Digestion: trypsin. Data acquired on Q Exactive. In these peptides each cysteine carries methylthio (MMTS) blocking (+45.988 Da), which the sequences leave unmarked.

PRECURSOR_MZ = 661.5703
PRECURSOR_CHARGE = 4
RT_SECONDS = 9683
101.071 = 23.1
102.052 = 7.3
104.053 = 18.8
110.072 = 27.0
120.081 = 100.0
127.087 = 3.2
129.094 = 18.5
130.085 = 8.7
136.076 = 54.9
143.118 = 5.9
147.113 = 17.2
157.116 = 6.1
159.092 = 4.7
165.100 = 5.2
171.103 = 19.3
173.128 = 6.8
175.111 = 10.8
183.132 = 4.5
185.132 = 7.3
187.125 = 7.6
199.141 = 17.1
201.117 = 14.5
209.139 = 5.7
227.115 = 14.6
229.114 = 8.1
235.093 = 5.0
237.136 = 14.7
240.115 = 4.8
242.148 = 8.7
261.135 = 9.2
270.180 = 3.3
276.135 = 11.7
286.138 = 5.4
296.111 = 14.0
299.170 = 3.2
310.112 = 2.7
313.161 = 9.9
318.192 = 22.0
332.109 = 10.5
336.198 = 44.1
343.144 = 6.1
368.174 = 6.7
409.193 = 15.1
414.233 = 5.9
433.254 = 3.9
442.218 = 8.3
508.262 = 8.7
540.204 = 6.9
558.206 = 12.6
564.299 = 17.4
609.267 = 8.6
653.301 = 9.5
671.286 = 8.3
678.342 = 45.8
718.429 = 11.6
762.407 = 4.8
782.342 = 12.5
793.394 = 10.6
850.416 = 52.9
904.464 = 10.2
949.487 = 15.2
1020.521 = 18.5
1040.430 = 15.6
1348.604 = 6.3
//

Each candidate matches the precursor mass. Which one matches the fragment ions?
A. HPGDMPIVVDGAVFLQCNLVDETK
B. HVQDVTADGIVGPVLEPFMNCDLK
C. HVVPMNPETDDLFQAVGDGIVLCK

The answer is C. The b and y ions that match come to 1 for A, 2 for B and 14 for C.

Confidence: 99%
Ions assigned:
101.071 immonium Q
104.053 immonium M
110.072 immonium H
120.081 immonium F
130.085 y1-NH3
147.113 y1
209.139 a2
237.136 b2
270.180 int GIV
276.135 int FQ
286.138 int DGI
296.111 y2
299.170 int QAV
318.192 b3-H2O
332.109 int TDD
336.198 b3
343.144 int PMN
409.193 y3
433.254 b4
508.262 y4
558.206 int PETDD
564.299 b5
609.267 b11-H2O^2
671.286 int PETDDL
678.342 b6
793.394 y7
850.416 y8
949.487 y9
1020.521 y10
1348.604 b12